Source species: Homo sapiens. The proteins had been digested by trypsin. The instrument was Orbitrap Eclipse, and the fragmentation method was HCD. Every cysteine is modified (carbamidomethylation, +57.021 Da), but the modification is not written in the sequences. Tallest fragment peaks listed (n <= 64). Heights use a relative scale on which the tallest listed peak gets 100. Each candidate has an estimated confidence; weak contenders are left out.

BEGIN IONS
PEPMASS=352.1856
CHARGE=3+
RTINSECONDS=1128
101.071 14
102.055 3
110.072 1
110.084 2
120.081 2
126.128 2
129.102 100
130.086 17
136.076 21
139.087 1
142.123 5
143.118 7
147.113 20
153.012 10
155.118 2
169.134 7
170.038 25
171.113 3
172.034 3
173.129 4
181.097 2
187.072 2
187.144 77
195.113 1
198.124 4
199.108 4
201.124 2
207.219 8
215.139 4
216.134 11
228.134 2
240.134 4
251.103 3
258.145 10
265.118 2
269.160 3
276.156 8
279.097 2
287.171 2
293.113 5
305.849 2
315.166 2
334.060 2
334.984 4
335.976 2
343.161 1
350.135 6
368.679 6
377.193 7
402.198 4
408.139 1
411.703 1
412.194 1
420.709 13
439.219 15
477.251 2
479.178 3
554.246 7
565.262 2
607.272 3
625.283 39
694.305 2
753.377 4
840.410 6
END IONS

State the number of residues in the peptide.
It has 9 residues.

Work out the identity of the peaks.
y1 +K at 147.113; y2 +E at 276.156; y3 +Y at 439.219; y4 +D at 554.246; y5 +A at 625.283; y6 +K at 753.377; y6²⁺ at 377.193; y7 +S at 840.410; y7²⁺ at 420.709; y8²⁺ +L at 477.251; b2 +TL at 215.139; y1-H2O at 129.102; y1-NH3 at 130.086; y2-H2O at 258.145; y5-H2O at 607.272; y6-NH3²⁺ at 368.679; y7-H2O²⁺ at 411.703; y7-NH3²⁺ at 412.194; a2 at 187.144; internal LS-CO at 173.129; internal AD at 187.072; internal SK-H2O at 198.124; internal LS at 201.124; internal SK at 216.134; internal DY-CO at 251.103; internal YE-CO at 265.118; internal SKA-H2O at 269.160; internal DY at 279.097; internal SKA at 287.171; internal YE at 293.113; internal KAD at 315.166; internal ADY at 350.135; internal SKAD at 402.198; internal DYE at 408.139; internal ADYE at 479.178; imm E at 102.055; imm Y at 136.076

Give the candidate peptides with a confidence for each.
TLSKADYEK (confidence 0.99)

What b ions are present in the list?
b2.